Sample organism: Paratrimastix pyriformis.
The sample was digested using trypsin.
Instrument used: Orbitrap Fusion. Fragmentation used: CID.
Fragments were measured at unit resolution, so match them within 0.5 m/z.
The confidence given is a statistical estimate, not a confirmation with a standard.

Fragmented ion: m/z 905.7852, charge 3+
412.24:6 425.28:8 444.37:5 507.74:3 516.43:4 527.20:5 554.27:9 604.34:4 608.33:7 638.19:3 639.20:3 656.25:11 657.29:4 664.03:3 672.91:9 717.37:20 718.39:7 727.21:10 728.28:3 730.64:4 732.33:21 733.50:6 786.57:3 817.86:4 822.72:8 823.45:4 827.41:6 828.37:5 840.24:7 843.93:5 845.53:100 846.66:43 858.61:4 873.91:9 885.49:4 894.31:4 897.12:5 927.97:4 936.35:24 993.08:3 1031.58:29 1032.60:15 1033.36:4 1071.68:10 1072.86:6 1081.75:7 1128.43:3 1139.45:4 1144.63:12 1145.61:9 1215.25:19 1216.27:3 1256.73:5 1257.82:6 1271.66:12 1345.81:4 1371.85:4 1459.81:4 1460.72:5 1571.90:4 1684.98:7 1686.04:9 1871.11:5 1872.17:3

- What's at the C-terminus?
  It is arginine (R).

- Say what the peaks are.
  m/z 425.28: y3
m/z 554.27: y4
m/z 717.37: y5
m/z 1031.58: y7
m/z 516.43: y7++
m/z 1144.63: y8
m/z 608.33: y9++
m/z 672.91: y10++
m/z 1459.81: y11
m/z 730.64: y11++
m/z 444.37: b2
m/z 604.34: b3
m/z 732.33: b4
m/z 1071.68: b7
m/z 1256.73: b9
m/z 1371.85: b10
m/z 1571.90: b12
m/z 786.57: b12++
m/z 1684.98: b13
m/z 1081.75: b16++
m/z 656.25: y16-H2O+++
m/z 845.53: y6 or b5
m/z 936.35: y15++ or b14++
m/z 718.39: y5 M+1
m/z 733.50: b4 M+1
m/z 1032.60: y7 M+1
m/z 1072.86: b7 M+1
m/z 1145.61: y8 M+1
m/z 1686.04: b13 M+1

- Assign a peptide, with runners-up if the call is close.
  {"[TMT6plex]-TIC[Carbamidomethyl]QLPEGQDEALWQYEHLR": "99%"}